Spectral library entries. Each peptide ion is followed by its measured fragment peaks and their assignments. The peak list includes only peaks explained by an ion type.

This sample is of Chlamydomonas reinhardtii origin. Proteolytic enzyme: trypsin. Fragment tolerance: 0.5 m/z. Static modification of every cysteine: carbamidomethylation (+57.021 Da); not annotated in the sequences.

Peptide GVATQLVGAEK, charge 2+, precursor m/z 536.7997
    228.1 <3.9> = b3+
    258.1 <2.0> = y2-H2O+
    276.2 <3.7> = y2+
    347.3 <6.0> = y3+
    404.2 <32.3> = y4+
    405.2 <6.2> = y4+ isotope
    423.3 <5.6> = y8++
    439.2 <2.5> = b5-H2O+
    457.3 <5.4> = b5+
    458.9 <30.3> = y9++
    503.4 <15.9> = y5+
    504.3 <3.3> = y5+ isotope
    528.0 <100.0> = precursor-H2O++
    552.4 <3.5> = b6-H2O+
    570.4 <8.4> = b6+
    571.4 <2.2> = b6+ isotope
    616.4 <16.8> = y6+
    617.4 <3.7> = y6+ isotope
    651.4 <4.5> = b7-H2O+
    669.4 <19.8> = b7+
    670.4 <5.2> = b7+ isotope
    744.5 <14.6> = y7+
    745.5 <4.9> = y7+ isotope
    797.5 <5.2> = b9+
    798.4 <2.4> = b9+ isotope
    845.5 <17.2> = y8+
    846.5 <6.4> = y8+ isotope
    916.6 <20.3> = y9+
    917.7 <8.0> = y9+ isotope
    926.6 <5.7> = b10+
    927.6 <2.4> = b10+ isotope
How sure: 0.99

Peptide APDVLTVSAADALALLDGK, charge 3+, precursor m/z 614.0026
    204.1 <11.7> = y2+
    319.2 <37.3> = y3+
    414.3 <12.2> = y4-H2O+
    432.3 <45.0> = y4+
    463.5 <13.8> = b10++
    496.3 <22.1> = b5+
    527.4 <10.4> = y5-H2O+
    529.5 <9.7> = y11++
    545.4 <76.2> = y5+
    546.4 <21.7> = y5+ isotope
    556.5 <67.0> = b12++
    597.4 <15.3> = b6+
    598.3 <24.9> = y6-H2O+
    648.3 <66.0> = b14++
    696.5 <19.4> = b7+
    705.1 <99.1> = b15++
    729.5 <22.8> = y7+
    761.6 <100.0> = b16++
    800.5 <9.9> = y8+
    1040.6 <11.3> = b11+
    1111.6 <28.5> = b12+
    1112.6 <14.7> = b12+ isotope
How sure: 0.99

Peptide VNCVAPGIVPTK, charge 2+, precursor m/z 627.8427
    214.1 <5.5> = b2+
    345.2 <53.7> = y3+
    357.1 <3.3> = b3-NH3+
    374.2 <32.0> = b3+
    375.1 <3.9> = b3+ isotope
    444.3 <40.5> = y4+
    456.2 <5.0> = b4-NH3+
    473.2 <20.2> = b4+
    474.3 <4.7> = b4+ isotope
    516.3 <3.7> = a5+
    521.2 <40.2> = y10++
    527.2 <18.3> = b5-NH3+
    528.3 <3.1> = b5-NH3+ isotope
    544.2 <36.4> = b5+
    545.2 <9.9> = b5+ isotope
    578.5 <18.8> = y11++
    619.2 <37.7> = precursor-H2O++
    711.5 <100.0> = y7+
    712.5 <30.6> = y7+ isotope
    782.5 <86.9> = y8+
    783.5 <33.2> = y8+ isotope
    811.4 <29.4> = b8+
    812.5 <11.8> = b8+ isotope
    881.6 <39.4> = y9+
    882.6 <18.2> = y9+ isotope
    893.5 <10.7> = b9-NH3+
    910.5 <48.1> = b9+
    911.5 <16.5> = b9+ isotope
    1041.6 <32.6> = y10+
    1042.7 <8.9> = y10+ isotope
How sure: 0.99

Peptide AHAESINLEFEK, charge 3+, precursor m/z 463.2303
    296.2 <20.8> = b6-H2O++
    305.2 <32.9> = b6++
    333.3 <16.7> = y5++
    362.3 <38.4> = b7++
    390.4 <100.0> = y6++
    418.8 <48.4> = b8++
    423.3 <34.7> = y3+
    424.3 <13.2> = y3+ isotope
    478.2 <13.7> = b5-H2O+
    483.3 <7.7> = b9++
    496.2 <27.0> = b5+
    497.2 <5.7> = b5+ isotope
    552.3 <58.3> = y4+
    553.3 <20.0> = y4+ isotope
    591.3 <14.9> = b6-H2O+
    609.3 <53.6> = b6+
    610.3 <16.2> = b6+ isotope
    621.3 <15.4> = b11++
    665.4 <50.1> = y5+
    666.4 <17.4> = y5+ isotope
    723.3 <19.9> = b7+
    724.4 <9.9> = b7+ isotope
    762.4 <10.1> = y6-NH3+
    779.5 <76.3> = y6+
    780.4 <31.5> = y6+ isotope
How sure: 0.99